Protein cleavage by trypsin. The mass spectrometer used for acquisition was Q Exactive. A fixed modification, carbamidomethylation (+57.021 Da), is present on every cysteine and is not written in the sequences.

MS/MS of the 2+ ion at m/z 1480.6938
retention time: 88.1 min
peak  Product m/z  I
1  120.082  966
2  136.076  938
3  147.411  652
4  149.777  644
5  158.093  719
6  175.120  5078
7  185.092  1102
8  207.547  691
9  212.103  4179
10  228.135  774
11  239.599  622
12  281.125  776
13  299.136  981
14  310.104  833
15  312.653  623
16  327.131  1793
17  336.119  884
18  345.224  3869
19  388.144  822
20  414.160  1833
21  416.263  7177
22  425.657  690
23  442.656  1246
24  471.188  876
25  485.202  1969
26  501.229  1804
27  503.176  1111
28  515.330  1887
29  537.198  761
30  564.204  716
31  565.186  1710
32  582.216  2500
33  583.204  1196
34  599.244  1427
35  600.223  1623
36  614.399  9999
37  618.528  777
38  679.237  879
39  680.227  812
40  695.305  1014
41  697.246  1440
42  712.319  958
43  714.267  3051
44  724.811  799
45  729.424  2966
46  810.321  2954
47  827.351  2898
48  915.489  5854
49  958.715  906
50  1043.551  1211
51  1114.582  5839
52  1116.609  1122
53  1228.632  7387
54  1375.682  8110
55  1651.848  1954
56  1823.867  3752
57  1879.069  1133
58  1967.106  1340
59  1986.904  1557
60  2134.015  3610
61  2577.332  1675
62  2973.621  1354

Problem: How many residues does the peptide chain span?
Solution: 27 residues long.

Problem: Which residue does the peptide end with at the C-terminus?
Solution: R = arginine.

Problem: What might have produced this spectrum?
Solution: DPNSGENIFYGDYLFNAQGEDVVAGIR
Confidence: 99%

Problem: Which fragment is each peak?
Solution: 614.399: y6; 1375.682: y13; 1228.632: y12; 416.263: y4; 915.489: y9; 1114.582: y11; 175.120: y1; 212.103: internal PN; 345.224: y3; 1823.867: y17; 2134.015: y19; 714.267: b7; 729.424: y7; 810.321: b8-NH3; 827.351: b8; 582.216: b6-H2O; 485.202: internal PNSGE; 1651.848: y15; 515.330: y5; 414.160: b4; 327.131: b3; 600.223: b6; 697.246: b7-NH3; 599.244: internal PNSGEN; 1043.551: y10; 583.204: b6-NH3; 185.092: a2; 299.136: a3; 120.082: immonium F; 136.076: immonium Y; 336.119: internal YGD; 471.188: b5; 310.104: b3-NH3; 388.144: internal NSGE; 228.135: internal NI; 158.093: y1-NH3

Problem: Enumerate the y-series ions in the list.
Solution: y1, y3, y4, y5, y6, y7, y9, y10, y11, y12, y13, y15, y17 and y19.

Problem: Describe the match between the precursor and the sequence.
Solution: The expected m/z is 1480.6885, making the error +3.6 ppm.

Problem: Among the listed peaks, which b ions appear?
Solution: b3, b4, b5, b6, b7 and b8.